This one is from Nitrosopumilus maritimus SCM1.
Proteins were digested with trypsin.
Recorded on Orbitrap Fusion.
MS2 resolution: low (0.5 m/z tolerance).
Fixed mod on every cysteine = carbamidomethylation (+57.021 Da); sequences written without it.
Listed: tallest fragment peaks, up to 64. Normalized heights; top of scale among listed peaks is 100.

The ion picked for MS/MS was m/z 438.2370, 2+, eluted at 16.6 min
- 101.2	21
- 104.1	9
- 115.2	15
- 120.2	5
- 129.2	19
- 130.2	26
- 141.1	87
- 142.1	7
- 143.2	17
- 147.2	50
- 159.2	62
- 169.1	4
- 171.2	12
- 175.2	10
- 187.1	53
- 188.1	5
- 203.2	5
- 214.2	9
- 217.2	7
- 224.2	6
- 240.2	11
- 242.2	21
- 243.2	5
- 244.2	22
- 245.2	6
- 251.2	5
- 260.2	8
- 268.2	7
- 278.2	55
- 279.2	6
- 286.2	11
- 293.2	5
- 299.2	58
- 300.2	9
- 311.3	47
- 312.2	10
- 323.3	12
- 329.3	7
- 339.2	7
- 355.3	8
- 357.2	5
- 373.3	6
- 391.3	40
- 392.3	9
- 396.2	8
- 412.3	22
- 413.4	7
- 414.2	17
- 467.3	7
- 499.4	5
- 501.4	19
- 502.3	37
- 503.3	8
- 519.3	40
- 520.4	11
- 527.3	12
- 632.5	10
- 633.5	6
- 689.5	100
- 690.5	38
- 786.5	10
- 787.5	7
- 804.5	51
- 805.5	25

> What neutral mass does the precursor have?
874.459 Da, where the mass equals 2 times (m/z − 1.00728).

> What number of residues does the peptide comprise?
Its length is 8 residues.

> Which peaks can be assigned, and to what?
147.2 y1 +K, 278.2 y2 +M, 391.3 y3 +I, 519.3 y4 +Q, 632.5 y5 +L, 689.5 y6 +G, 804.5 y7 +D, 187.1 b2 +AD, 244.2 b3 +G, 357.2 b4 +L, 129.2 y1-18, 130.2 y1-17, 373.3 y3-18, 501.4 y4-18, 786.5 y7-18, 169.1 b2-18, 339.2 b4-18, 467.3 b5-18, 159.2 a2, 329.3 a4, 104.1 imm. M, 392.3 y3 13C, 520.4 y4 13C, 690.5 y6 13C, 805.5 y7 13C

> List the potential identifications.
ADGLQIMK
Certainty: firm, 99%

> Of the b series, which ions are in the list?
b2, b3 and b4.

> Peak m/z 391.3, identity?
For m/z 391.3, the assignment is y3: the last 3 residues (IMK), charge 1+.

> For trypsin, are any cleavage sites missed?
Count: 0.

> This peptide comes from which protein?
Peptidyl-prolyl cis-trans isomerase (Nmar_1730, A9A2U9), residues 196 to 203.